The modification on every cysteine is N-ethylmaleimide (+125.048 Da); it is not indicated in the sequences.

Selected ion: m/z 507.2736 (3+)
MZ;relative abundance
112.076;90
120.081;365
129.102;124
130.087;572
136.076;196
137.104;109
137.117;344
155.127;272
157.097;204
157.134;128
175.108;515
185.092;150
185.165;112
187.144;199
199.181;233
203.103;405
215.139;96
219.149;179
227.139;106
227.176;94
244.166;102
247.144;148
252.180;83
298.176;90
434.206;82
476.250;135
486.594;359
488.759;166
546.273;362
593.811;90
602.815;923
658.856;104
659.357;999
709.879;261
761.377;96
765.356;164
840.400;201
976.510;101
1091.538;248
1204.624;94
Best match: TTILDK[Label:13C(6)15N(2)]CNETIK[Label:13C(6)15N(2)]
How sure: 0.99
Alternatives: none in contention
Calculated mass: 1518.7934 Da
Mass error: +3.6 ppm
Bonds covered: 7 of 11
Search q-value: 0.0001
Neutral mass: 1518.799 Da
Residues the ladder does not order: C7-I11
Marked peaks:
659.357 → y10²⁺
602.815 → y9²⁺
175.108 → a2
203.103 → b2
546.273 → y8²⁺
137.117 → y1-H2O
155.127 → y1
709.879 → y11²⁺
1091.538 → y8
199.181 → int. IL-CO
840.400 → y6
187.144 → int. TI-CO
488.759 → y7²⁺
185.092 → b2-H2O
976.510 → y7
215.139 → int. TI
1204.624 → y9
227.176 → int. IL
298.176 → b3-H2O
593.811 → y9-H2O²⁺

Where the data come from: Sample origin: Drosophila melanogaster. Experimental condition: strain: S2R+; material: cells; silac mix: Hakai knockdown (heavy) vs lacZ control knockdown (light), forward. Proteolysis: trypsin. Instrument used: Q Exactive Plus. Fragmentation used: HCD.